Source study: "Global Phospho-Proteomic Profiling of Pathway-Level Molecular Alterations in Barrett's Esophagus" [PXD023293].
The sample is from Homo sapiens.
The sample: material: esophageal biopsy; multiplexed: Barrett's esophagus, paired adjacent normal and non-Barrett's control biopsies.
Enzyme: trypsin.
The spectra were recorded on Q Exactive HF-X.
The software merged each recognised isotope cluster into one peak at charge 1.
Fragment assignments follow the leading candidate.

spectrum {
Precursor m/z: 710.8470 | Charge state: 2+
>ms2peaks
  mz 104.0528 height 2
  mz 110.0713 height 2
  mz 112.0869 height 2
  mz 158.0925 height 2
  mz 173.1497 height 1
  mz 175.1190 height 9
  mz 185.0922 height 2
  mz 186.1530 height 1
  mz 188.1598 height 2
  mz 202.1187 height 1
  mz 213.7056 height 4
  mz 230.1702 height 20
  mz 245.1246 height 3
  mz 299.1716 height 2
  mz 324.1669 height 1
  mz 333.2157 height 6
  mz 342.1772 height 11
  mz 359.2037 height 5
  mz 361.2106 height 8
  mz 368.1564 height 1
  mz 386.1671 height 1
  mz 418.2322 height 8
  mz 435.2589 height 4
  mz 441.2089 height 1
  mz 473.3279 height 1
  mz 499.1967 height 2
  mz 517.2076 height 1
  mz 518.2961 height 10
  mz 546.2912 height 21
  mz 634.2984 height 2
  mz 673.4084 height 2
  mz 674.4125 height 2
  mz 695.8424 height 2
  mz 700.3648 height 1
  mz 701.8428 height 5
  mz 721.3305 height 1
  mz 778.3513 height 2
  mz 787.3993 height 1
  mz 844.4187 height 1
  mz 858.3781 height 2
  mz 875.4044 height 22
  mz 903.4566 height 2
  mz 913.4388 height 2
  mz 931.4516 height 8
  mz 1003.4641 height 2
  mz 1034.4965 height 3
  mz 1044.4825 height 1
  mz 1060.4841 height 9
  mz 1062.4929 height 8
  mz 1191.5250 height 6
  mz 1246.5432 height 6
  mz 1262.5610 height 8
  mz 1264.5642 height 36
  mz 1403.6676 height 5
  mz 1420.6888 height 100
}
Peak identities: {"y1 +R": 175.1190, "y3 +PS": 359.2037, "y6 +GSM": 634.2984, "y7 +S": 721.3305, "y8 +G": 778.3513, "y9 +P": 875.4044, "y10 +Q": 1003.4641, "y11 +G": 1060.4841, "b1 +[TMT6plex]-M": 361.2106, "b2 +G": 418.2322, "b3 +Q": 546.2912, "b5 +PG": 700.3648, "b6 +S": 787.3993, "b7 +G": 844.4187, "b8 +S": 931.4516, "b9 +M": 1062.4929, "y1-NH3": 158.0925, "y2-NH3": 245.1246, "y3-NH3": 342.1772, "y9-NH3": 858.3781, "b8-H2O": 913.4388, "b9-H2O": 1044.4825, "a1": 333.2157, "a3": 518.2961, "a8": 903.4566, "a9": 1034.4965, "p-H2O^2": 701.8428, "p": 1420.6888, "internal-PS": 185.0922, "internal-PGSGS": 386.1671, "internal-PGSGSM": 517.2076, "M immonium": 104.0528, "R-NH3 immonium": 112.0869, "intact tag": 230.1702}
ID: [TMT6plex]-MGQPGSGSMPSR
Confidence: very strong
Lower-ranked matches: n/a
Calculated mass: 1419.6802 Da
Precursor error: -0.5 ppm
Explained intensity: 76%
Protein's organism: Homo sapiens
Observed mass: 1419.679 Da
Residues the ladder does not order: P10-S11